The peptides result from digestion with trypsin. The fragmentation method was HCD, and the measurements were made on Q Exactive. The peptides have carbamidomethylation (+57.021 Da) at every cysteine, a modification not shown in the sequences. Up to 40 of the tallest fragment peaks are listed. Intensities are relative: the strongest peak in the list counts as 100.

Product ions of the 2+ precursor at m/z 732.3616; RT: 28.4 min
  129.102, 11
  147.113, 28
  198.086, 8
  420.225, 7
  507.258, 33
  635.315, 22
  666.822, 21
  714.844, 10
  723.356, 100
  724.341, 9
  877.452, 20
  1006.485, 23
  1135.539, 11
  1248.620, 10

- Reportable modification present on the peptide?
  Yes. What should be reported: a diglycine remnant of ubiquitin on K6.

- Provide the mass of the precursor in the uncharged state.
  Evaluating 2 × (m/z − 1.00728) gives 1462.709 Da.

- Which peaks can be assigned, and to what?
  {"723.356": "precursor-H2O++", "507.258": "y4", "147.113": "y1", "1006.485": "y7", "635.315": "y5", "877.452": "y6", "1135.539": "y8", "129.102": "y1-H2O", "1248.620": "y9", "198.086": "b2-H2O", "420.225": "y3"}

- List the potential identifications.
  - QSLEEK(gg)QSCLK: 99%